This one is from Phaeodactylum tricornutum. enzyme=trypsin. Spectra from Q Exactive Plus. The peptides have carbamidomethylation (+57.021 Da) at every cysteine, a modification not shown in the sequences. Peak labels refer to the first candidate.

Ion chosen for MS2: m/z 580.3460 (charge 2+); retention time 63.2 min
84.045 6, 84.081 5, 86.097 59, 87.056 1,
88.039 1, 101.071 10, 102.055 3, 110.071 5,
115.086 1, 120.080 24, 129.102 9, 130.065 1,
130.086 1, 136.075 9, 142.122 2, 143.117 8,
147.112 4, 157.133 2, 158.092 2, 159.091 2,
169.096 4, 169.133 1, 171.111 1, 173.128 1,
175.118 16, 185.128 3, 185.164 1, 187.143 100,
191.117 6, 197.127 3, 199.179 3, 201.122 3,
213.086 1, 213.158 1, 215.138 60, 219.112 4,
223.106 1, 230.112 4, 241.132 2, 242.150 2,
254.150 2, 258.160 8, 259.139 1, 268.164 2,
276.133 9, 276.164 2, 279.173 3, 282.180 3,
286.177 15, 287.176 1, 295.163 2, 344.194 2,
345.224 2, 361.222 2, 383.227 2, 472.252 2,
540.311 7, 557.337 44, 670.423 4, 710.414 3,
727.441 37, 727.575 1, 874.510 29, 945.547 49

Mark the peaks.
m/z 86.097: Imm-L/I
m/z 120.080: Imm-F
m/z 143.117: int. GL-CO
m/z 157.133: int. LA-CO
m/z 158.092: y1-NH3
m/z 169.096: int. PA
m/z 171.111: int. GL
m/z 175.118: y1
m/z 185.128: int. LA
m/z 187.143: a2
m/z 191.117: int. AF-CO
m/z 197.127: b2-H2O
m/z 215.138: b2
m/z 219.112: int. AF
m/z 259.139: y2-NH3
m/z 268.164: b3-H2O
m/z 276.133: int. AFG
m/z 276.164: y2
m/z 279.173: y5 2+
m/z 282.180: int. LPA
m/z 286.177: b3
m/z 383.227: int. PALT
m/z 472.252: b5-H2O
m/z 540.311: y5-NH3
m/z 557.337: y5
m/z 670.423: y6
m/z 710.414: y7-NH3
m/z 727.441: y7
m/z 874.510: y8
m/z 945.547: y9

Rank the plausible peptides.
{"TLAFGLPALTR": "near certain"}

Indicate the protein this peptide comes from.
RNA helicase (PHATRDRAFT_27821, B7G0R3), residues 188 to 198.

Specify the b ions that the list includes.
b2 and b3.